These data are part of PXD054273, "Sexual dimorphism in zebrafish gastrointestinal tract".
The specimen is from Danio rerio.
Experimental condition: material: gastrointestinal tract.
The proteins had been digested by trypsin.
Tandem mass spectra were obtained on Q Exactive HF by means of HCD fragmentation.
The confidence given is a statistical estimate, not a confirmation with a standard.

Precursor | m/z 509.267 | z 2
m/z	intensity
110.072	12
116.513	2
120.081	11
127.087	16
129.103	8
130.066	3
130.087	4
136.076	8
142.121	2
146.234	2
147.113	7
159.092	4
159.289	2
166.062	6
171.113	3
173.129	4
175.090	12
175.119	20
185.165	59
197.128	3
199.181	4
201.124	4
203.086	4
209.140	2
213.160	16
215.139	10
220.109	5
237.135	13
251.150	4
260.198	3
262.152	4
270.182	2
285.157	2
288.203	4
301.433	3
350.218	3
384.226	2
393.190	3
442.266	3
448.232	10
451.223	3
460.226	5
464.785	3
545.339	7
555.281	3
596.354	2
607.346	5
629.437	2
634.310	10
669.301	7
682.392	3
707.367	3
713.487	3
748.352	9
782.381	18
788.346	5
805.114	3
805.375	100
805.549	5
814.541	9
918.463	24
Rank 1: VLGNWWSR
Probability: 0.99
Elemental formula: C48H68N14O11 | Calculated mass: 1016.5192 Da | Source protein: HECT and RLD domain-containing E3 ubiquitin protein ligase 4 (herc4, E7F700) | Location: 544-551 | Organism: Danio rerio | Order not shown by the fragments: none
Fragment matches:
mz,ion
159.092,immonium W
171.113,internal-LG
175.119,y1
185.165,a2
213.160,b2
262.152,y2
270.182,b3
285.157,internal-LGN
384.226,b4
448.232,y3
451.223,y7-17^2
634.310,y4
748.352,y5
788.346,y6-17
805.375,y6
918.463,y7